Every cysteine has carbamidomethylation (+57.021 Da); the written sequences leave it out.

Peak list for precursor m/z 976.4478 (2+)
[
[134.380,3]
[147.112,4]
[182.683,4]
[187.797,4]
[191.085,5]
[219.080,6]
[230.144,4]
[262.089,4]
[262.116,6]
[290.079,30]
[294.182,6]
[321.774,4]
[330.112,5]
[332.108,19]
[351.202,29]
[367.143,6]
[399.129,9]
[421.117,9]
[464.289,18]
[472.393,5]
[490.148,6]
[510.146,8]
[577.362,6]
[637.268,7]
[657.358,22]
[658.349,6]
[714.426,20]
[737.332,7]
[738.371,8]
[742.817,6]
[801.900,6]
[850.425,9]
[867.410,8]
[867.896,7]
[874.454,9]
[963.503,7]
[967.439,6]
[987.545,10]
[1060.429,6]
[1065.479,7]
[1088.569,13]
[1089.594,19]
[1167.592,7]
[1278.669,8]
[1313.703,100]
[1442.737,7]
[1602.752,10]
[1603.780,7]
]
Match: MSMCEPQTLCHILGFK (0.99)
Modified residues: only the fixed ones
Molecular formula: C83H134N22O24S4
Calculated mass: 1950.8824 Da
Error: -0.7 ppm
Matched intensity: 66%
Cleavages seen: 12 of 15
Precursor neutral mass: 1950.881 Da
Matched peaks:
1313.703 → y11
290.079 → internal CE
351.202 → y3
657.358 → y11++
714.426 → y6
332.108 → b3-H2O
464.289 → y4
1602.752 → y13
987.545 → y8
421.117 → internal MCE
874.454 → y7
867.410 → y14++
510.146 → b4
1442.737 → y12
219.080 → b2
294.182 → y2
1060.429 → b9-H2O
801.900 → y13++
577.362 → y5
967.439 → p-H2O++
191.085 → a2
147.112 → y1

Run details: The sample derives from Homo sapiens. Conditions of this sample: strain: K562; treatment: none (nuclear proteome); extract: nuclear extract, FASP digest; method: label-free, SAX fractionation; fraction: SAX pH 5. Fragmentation technique: HCD.